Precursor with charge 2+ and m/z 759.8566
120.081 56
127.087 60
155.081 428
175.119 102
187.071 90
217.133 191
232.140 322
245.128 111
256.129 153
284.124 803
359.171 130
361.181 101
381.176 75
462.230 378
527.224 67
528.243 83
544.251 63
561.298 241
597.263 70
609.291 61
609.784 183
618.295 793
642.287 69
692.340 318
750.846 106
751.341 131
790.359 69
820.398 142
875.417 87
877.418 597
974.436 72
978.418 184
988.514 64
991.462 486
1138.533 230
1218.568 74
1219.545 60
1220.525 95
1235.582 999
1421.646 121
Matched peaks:
* 175.119 = y1 +R
* 232.140 = y2 +G
* 361.181 = y3 +E
* 462.230 = y4 +T
* 561.298 = y5 +V
* 692.340 = y6 +M
* 820.398 = y7 +Q
* 877.418 = y8 +G
* 991.462 = y9 +N
* 1138.533 = y10 +F
* 1235.582 = y11 +P
* 618.295 = y11^2
* 1421.646 = y13 +GE
* 155.081 = b2 +PG
* 284.124 = b3 +E
* 381.176 = b4 +P
* 528.243 = b5 +F
* 642.287 = b6 +N
* 974.436 = y9-NH3
* 609.291 = y11-H2O^2
* 609.784 = y11-NH3^2
* 127.087 = a2
* 256.129 = a3
* 750.846 = precursor-H2O^2
* 751.341 = precursor-NH3^2
* 187.071 = int. GE
* 217.133 = int. PF-CO
* 245.128 = int. PF
* 359.171 = int. PFN
* 544.251 = int. PFNGQ
* 120.081 = imm F
Candidate: PGEPFNGQMVTEGR, probability 99%
Molecular formula: C64H99N19O22S | Theoretical neutral mass: 1517.6933 Da | Precursor mass error: +3.5 ppm | Cleavages seen: 13 of 13 | Organism: Homo sapiens | Observed mass: 1517.699 Da

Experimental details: Sample origin: Homo sapiens. Proteins were subjected to digestion with trypsin. These are HCD spectra.